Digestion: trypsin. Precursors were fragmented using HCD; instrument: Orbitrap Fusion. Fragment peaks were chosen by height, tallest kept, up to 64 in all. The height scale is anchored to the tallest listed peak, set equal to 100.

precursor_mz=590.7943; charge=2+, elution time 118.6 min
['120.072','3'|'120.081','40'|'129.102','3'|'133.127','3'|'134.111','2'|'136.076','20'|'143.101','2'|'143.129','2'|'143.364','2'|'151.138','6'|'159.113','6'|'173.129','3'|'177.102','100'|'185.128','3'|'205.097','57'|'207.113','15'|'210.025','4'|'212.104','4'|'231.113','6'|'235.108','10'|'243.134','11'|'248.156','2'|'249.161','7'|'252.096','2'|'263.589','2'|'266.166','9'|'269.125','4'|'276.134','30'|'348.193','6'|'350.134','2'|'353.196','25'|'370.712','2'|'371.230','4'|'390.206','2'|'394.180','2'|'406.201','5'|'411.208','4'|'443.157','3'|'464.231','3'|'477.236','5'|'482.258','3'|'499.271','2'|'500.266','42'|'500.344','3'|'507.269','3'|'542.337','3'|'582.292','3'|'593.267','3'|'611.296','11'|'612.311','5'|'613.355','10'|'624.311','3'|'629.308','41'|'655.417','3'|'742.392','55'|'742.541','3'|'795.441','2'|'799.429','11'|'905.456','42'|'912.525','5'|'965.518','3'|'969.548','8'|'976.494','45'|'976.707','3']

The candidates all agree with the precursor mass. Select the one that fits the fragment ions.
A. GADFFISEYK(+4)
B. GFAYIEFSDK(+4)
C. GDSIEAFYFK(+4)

It is B, GFAYIEFSDK(+4).

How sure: 99%
Peak assignments: 151.138 y1, 266.166 y2, 353.196 y3, 500.266 y4, 629.308 y5, 742.392 y6, 905.456 y7, 976.494 y8, 205.097 b2, 276.134 b3, 133.127 y1-H2O, 134.111 y1-NH3, 248.156 y2-H2O, 482.258 y4-H2O, 611.296 y5-H2O, 177.102 a2, 207.113 internal-AY-CO, 235.108 internal-AY, 243.134 internal-IE, 348.193 internal-AYI, 350.134 internal-FSD, 477.236 internal-AYIE, 120.081 F immonium, 136.076 Y immonium